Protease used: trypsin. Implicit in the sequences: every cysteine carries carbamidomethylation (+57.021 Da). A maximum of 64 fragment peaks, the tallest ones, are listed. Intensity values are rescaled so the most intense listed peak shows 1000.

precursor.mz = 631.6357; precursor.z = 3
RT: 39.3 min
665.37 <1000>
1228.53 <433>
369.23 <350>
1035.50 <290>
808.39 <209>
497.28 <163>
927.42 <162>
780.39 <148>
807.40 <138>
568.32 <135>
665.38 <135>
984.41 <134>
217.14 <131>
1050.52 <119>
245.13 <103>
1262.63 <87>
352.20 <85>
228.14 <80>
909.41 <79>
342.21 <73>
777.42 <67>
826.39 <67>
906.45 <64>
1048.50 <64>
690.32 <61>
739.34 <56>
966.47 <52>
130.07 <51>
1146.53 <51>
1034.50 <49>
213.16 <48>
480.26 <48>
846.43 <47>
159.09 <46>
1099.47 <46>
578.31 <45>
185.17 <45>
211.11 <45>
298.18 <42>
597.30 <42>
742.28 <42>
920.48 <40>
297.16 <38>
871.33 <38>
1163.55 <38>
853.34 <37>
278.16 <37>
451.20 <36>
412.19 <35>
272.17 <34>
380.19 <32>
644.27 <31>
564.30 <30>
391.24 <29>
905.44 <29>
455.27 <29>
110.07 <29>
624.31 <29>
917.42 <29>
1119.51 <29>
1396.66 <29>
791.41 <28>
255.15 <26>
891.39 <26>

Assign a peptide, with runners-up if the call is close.
MLIEHDSTWDPAQPPR 0.99

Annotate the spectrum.
272.17 y2; 369.23 y3; 497.28 y4; 568.32 y5; 665.37 y6; 780.39 y7; 966.47 y8; 245.13 b2; 624.31 b5; 739.34 b6; 826.39 b7; 927.42 b8; 1228.53 b10; 255.15 y2-NH3; 352.20 y3-NH3; 480.26 y4-NH3; 909.41 b8-H2O; 217.14 a2; 159.09 W immonium

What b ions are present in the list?
b2, b5, b6, b7, b8 and b10.

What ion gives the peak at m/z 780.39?
The ion y7 gives the peak at m/z 780.39; it corresponds to the last 7 residues (DPAQPPR), charge 1+.

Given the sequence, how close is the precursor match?
A theoretical m/z of 631.6368 puts the error at -1.8 ppm.

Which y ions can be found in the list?
y2, y3, y4, y5, y6, y7 and y8.